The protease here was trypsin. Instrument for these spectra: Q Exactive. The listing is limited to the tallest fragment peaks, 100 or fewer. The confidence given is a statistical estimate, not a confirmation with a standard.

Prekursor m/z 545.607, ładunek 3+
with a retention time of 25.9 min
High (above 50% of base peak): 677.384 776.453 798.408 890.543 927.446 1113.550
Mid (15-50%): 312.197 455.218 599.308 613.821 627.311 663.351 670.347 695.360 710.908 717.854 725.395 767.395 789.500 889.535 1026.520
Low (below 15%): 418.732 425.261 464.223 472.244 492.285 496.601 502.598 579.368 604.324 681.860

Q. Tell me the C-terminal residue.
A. R, arginine.

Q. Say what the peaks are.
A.
y3	425.261
y4	599.308
y5	670.347
y6	798.408
y7	927.446
y7++	464.223
y8	1026.520
y9	1113.550
y10++	613.821
y11++	695.360
y7-H2O++	455.218

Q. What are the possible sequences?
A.
  SSAYLSVEQAC(pam)IHR: strong

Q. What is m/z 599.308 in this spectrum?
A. m/z 599.308 is assigned as y4, that is, the last 4 residues (CIHR), charge 1+.

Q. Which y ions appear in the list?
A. y3, y4, y5, y6, y7, y8, y9, y10 and y11.